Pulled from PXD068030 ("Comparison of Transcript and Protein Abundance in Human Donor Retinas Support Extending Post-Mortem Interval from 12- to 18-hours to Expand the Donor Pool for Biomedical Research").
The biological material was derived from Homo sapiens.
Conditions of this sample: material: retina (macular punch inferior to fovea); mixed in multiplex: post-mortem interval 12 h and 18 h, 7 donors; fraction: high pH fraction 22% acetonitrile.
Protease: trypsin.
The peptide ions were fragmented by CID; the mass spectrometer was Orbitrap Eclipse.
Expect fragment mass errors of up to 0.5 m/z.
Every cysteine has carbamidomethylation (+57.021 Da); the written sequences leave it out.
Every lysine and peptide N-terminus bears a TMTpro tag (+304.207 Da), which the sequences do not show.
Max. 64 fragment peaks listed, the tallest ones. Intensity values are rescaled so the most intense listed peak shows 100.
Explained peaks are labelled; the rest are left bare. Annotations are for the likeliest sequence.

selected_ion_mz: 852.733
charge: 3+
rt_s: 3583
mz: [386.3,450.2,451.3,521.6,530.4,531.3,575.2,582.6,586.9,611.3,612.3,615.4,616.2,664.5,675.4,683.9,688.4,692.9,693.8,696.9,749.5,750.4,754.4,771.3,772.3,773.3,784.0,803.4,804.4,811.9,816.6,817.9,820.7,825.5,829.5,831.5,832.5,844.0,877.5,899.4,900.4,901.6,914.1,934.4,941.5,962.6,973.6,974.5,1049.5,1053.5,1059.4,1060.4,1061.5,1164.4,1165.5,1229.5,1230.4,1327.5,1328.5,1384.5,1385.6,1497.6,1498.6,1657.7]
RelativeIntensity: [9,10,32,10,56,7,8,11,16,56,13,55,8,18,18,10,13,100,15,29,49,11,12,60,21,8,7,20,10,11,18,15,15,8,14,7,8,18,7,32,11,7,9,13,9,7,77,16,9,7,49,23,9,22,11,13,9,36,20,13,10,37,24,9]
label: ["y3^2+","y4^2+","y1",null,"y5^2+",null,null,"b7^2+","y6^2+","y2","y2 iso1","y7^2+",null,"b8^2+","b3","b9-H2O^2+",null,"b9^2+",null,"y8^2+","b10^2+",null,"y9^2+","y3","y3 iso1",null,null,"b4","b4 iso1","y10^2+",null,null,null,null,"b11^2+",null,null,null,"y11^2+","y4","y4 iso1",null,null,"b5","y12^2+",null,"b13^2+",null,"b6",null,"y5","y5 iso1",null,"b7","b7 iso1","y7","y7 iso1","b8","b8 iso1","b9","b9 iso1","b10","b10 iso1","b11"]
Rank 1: EQIQMDDYGLCQCCK (prob. 0.99)
Formula: C93[13C]14H172N24[15N]4O35S4
Share of listed intensity explained: 82%
Bonds covered: 12 of 14
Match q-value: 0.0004
Precursor neutral mass: 2555.177 Da
Order not shown by the fragments: E1-I3